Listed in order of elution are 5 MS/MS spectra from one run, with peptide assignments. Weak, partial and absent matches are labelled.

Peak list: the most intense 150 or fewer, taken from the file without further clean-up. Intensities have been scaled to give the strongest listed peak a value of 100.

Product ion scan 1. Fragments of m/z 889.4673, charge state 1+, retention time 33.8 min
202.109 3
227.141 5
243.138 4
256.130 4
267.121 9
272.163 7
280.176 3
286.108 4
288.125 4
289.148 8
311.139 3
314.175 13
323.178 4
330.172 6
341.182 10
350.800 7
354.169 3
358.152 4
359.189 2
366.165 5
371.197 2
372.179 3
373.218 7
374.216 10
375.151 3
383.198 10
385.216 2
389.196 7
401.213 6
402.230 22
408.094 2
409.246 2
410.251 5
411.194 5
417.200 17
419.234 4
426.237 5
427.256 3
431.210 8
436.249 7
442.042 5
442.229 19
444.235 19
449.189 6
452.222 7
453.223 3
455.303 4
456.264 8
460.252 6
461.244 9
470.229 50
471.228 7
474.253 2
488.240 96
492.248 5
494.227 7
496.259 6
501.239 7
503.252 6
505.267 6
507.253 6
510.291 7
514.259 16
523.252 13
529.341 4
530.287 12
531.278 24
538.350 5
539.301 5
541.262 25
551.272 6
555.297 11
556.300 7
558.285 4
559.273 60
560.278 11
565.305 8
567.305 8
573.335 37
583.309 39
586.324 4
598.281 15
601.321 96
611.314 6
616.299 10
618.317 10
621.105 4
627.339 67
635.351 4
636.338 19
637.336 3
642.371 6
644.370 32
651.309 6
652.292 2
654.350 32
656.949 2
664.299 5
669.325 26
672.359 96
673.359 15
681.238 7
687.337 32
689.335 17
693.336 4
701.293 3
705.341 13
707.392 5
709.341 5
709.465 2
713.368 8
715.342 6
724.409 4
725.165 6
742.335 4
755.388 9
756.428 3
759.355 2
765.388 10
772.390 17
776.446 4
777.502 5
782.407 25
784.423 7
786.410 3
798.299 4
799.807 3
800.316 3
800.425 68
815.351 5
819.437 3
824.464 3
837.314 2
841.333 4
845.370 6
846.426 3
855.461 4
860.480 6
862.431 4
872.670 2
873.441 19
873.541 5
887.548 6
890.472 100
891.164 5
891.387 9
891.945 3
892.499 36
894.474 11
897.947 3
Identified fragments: 289.148 y3, 402.230 y4, 531.278 y5, 618.317 y6, 705.341 y7, 272.163 b3, 359.189 b4, 488.240 b5, 601.321 b6, 672.359 b7, 800.425 b8, 385.216 y4-17, 514.259 y5-17, 687.337 y7-18, 341.182 b4-18, 470.229 b5-18, 583.309 b6-18, 654.350 b7-18, 782.407 b8-18, 573.335 a6, 644.370 a7, 243.138 EL internal, 314.175 ELA internal, 330.172 SEL internal, 417.200 LSSE internal, 442.229 ELAQ internal, 471.228 b5-18 M+1, 673.359 b7 M+1
First choice: ALSSELAQA
P(correct): 0.99
Lower-ranked matches: none close
Explained intensity: 44% | Source protein: Radixin (RDX, P35241) | Species: Homo sapiens | Measured neutral mass: 888.460 Da

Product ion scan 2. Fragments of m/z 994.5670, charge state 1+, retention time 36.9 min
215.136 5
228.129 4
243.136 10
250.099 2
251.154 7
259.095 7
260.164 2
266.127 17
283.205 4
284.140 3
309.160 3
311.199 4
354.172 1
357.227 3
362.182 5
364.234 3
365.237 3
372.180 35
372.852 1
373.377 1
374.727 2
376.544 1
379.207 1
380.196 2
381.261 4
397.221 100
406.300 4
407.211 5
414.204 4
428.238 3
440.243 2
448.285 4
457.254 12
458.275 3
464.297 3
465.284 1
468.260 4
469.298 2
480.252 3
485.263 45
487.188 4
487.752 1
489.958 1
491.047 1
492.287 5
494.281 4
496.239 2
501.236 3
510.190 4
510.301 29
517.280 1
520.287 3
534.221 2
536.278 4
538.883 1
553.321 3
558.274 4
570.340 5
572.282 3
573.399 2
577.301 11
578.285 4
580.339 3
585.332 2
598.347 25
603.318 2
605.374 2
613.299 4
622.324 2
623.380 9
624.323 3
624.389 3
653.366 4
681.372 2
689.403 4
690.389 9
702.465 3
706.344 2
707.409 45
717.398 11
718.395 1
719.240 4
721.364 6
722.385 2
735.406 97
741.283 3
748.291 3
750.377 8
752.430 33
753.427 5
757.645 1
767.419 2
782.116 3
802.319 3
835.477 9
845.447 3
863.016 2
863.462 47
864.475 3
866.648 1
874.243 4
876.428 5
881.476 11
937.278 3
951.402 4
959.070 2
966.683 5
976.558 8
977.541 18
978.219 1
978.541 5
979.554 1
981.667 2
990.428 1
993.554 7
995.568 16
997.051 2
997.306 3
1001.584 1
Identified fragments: 260.164 y2, 397.221 y3, 510.301 y4, 623.380 y5, 752.430 y6, 881.476 y7, 243.136 b2, 372.180 b3, 485.263 b4, 598.347 b5, 735.406 b6, 863.462 b7, 379.207 y3-18, 492.287 y4-18, 580.339 b5-18, 717.398 b6-18, 845.447 b7-18, 215.136 a2, 707.409 a6, 835.477 a7, 976.558 precursor-18, 977.541 precursor-17, 251.154 IH internal, 259.095 EE internal, 266.127 HQ internal, 364.234 IIH internal, 624.389 y5 M+1, 718.395 b6-18 M+1, 753.427 y6 M+1, 864.475 b7 M+1, 978.541 precursor-17 M+1, 979.554 precursor-17 M+2
First choice: LEEIIHQI
P(correct): 0.99
Lower-ranked matches: none close
Explained intensity: 68% | Source protein: Rab3 GTPase-activating protein catalytic subunit (RAB3GAP1, Q15042) | Species: Homo sapiens | Measured neutral mass: 993.560 Da

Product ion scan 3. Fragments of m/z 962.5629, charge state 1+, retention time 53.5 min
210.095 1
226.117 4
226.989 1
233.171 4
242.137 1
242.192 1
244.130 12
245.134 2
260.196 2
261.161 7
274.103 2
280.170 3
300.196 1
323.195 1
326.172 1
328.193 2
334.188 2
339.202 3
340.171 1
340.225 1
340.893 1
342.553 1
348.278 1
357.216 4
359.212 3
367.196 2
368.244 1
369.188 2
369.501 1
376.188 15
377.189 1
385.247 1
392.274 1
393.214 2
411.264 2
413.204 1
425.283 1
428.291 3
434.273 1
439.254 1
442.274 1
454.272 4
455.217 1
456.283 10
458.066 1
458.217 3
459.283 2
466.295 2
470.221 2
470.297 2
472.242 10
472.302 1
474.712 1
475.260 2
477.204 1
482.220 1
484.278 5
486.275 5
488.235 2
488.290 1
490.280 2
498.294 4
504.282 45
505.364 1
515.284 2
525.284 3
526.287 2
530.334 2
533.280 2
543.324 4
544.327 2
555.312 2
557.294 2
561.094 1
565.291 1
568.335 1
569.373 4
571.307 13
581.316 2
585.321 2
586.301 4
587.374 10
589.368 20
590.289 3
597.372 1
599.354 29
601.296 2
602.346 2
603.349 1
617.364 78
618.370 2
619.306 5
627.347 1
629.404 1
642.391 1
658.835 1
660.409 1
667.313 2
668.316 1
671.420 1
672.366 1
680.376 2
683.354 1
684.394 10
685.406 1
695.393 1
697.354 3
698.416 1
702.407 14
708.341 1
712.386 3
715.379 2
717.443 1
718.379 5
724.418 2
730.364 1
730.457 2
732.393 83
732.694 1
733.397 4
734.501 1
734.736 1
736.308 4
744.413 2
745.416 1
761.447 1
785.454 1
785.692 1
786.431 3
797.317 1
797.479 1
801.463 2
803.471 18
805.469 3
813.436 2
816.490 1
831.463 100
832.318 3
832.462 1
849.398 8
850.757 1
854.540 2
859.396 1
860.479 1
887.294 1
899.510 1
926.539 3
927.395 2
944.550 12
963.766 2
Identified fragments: 459.283 y4, 587.374 y5, 702.407 y6, 261.161 b2, 376.188 b3, 504.282 b4, 617.364 b5, 732.393 b6, 831.463 b7, 328.193 y3-18, 569.373 y5-18, 684.394 y6-18, 797.479 y7-18, 486.275 b4-18, 599.354 b5-18, 589.368 a5, 803.471 a7, 944.550 precursor-18, 244.130 DK internal, 357.216 LDK internal, 456.283 KIDV internal, 470.297 LDKI internal, 472.242 DKID internal, 245.134 DK internal M+1, 377.189 b3 M+1, 618.370 b5 M+1, 685.406 y6-18 M+1, 733.397 b6 M+1, 832.462 b7 M+1
First choice: FLDKIDVI
P(correct): 0.99
Lower-ranked matches: none close
Explained intensity: 69% | Source protein: Guanine nucleotide-binding protein G(s) subunit alpha isoforms short (GNAS, P63092) | Species: Homo sapiens | Measured neutral mass: 961.556 Da

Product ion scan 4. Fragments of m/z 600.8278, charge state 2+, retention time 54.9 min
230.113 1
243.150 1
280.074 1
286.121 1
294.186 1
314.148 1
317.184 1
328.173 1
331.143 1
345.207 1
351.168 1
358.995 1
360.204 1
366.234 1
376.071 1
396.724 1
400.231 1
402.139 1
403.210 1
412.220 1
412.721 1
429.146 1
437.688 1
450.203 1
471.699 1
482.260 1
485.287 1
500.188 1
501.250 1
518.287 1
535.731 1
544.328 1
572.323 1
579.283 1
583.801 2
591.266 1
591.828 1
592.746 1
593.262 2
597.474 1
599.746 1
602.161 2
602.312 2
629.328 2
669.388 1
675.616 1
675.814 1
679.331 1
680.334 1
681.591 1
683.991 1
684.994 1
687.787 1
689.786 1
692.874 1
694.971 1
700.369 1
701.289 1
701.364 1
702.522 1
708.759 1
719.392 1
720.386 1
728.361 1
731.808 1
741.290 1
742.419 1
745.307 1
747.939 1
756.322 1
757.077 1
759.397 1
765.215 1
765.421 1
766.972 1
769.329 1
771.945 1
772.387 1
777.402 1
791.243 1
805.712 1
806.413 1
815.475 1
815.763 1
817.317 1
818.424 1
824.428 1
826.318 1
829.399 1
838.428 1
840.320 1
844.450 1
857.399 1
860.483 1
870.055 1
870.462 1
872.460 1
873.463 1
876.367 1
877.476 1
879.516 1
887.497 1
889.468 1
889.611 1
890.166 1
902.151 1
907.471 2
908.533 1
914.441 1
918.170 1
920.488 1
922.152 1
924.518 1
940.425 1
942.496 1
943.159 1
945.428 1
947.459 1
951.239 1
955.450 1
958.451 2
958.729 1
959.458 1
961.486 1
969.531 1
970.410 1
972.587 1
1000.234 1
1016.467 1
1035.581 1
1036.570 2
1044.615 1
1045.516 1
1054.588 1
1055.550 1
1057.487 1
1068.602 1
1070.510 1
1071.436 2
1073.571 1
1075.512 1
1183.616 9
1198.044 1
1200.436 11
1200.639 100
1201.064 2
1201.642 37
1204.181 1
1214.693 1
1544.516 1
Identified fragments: 294.186 y2, 482.260 y4, 629.328 y5, 742.419 y6, 345.207 b3, 572.323 b5, 719.392 b6, 360.204 b6^2, 806.413 b7, 907.471 b8, 1035.581 b9, 518.287 b9^2, 838.428 y7-18, 1055.550 y9-17, 328.173 b3-17, 701.364 b6-18, 889.468 b8-18, 544.328 a5, 591.828 precursor-18^2, 1200.639 precursor, 720.386 b6 M+1, 1201.642 precursor M+1
First choice: KLCNIFSTKF
P(correct): 0.60
Lower-ranked matches: none close
Measured neutral mass: 1199.641 Da

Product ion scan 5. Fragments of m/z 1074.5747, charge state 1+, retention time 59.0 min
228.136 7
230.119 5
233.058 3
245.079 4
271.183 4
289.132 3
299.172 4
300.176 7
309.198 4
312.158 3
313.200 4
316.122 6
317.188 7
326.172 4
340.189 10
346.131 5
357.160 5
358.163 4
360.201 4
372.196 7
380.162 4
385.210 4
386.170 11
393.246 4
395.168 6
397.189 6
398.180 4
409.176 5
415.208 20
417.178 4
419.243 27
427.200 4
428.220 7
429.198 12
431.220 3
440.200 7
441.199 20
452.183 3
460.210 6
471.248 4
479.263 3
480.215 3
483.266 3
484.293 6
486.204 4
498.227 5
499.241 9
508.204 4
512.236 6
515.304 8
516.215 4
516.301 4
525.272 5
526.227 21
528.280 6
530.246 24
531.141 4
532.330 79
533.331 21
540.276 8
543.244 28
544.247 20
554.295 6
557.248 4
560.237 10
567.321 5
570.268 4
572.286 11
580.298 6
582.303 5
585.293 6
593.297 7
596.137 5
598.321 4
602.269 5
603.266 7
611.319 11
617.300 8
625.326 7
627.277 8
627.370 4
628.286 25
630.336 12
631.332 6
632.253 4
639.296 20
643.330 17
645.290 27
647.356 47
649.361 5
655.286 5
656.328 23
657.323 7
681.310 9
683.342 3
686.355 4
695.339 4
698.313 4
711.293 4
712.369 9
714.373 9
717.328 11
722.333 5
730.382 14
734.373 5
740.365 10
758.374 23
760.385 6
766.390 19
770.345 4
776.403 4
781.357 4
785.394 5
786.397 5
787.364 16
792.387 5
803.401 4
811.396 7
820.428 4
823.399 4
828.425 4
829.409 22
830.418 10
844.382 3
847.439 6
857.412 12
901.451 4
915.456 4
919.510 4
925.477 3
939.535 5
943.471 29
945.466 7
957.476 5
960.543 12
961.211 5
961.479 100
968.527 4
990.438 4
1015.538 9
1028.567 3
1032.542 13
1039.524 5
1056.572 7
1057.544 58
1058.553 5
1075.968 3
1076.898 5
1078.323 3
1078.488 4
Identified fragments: 419.243 y3, 532.330 y4, 647.356 y5, 776.403 y6, 847.439 y7, 228.136 b2, 299.172 b3, 428.220 b4, 543.244 b5, 656.328 b6, 787.364 b7, 943.471 b8, 515.304 y4-17, 630.336 y5-17, 639.296 b6-17, 770.345 b7-17, 271.183 a3, 1056.572 precursor-18, 1057.544 precursor-17, 358.163 EDI internal, 429.198 LAED internal, 516.301 y4-17 M+1, 533.331 y4 M+1, 544.247 b5 M+1, 631.332 y5-17 M+1, 657.323 b6 M+1, 1058.553 precursor-17 M+1
First choice: NLAEDIMRL
P(correct): 0.99
Lower-ranked matches: none close
Explained intensity: 33% | Source protein: Vimentin (VIM, P08670) | Species: Homo sapiens | Measured neutral mass: 1073.567 Da

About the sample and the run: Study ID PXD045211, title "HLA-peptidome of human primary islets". The sample derives from Homo sapiens. The study asks how interferon-alpha changes the HLA class I peptide repertoire presented by pancreatic beta cells, relevant to type 1 diabetes. This dataset holds the validation arm: HLA-I-bound peptides eluted from untreated primary human islet preparations from two non-diabetic donors, each injected twice. Sample conditions: material: pancreatic islets; clinical group: non-diabetic donor; treatment: none (untreated); extract: HLA class I-bound peptides (W6/32 immunoprecipitation). A protease was not used on the sample before the peptides were measured. Data were collected on timsTOF SCP.